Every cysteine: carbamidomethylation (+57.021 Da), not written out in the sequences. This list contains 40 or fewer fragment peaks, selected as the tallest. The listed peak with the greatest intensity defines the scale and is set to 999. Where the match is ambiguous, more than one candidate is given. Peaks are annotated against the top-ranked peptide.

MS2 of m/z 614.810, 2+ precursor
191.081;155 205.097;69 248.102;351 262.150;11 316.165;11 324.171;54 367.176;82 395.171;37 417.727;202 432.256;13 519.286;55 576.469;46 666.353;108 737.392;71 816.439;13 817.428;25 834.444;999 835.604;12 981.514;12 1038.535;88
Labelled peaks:
| m/z | ion |
|---|---|
| 262.150 | y2 +SR |
| 432.256 | y4 +GI |
| 519.286 | y5 +S |
| 666.353 | y6 +F |
| 737.392 | y7 +A |
| 834.444 | y8 +P |
| 417.727 | y8^2 |
| 981.514 | y9 +F |
| 1038.535 | y10 +G |
| 191.081 | b1 +[+43.0058]-F |
| 248.102 | b2 +G |
| 395.171 | b3 +F |
| 816.439 | y8-18 |
| 367.176 | a3 |
| 205.097 | int(GF) |
| 316.165 | int(FPA) |
Assignment: [+43.0058]-FGFPAFSGISR
Confidence: firm
PTMs: carbamylation on the N-terminus
Monoisotopic mass: 1227.6037 Da
Explained intensity: 94%
Species: Homo sapiens
Measured neutral mass: 1227.605 Da

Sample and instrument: Sample: Homo sapiens. Sample conditions: strain: BT-474; material: cultured breast cancer cells; extract: full proteome, hydrophilic strong anion exchange fractionation; fraction: 2. Enzymatic digestion was performed using trypsin. Peptides were fragmented with HCD.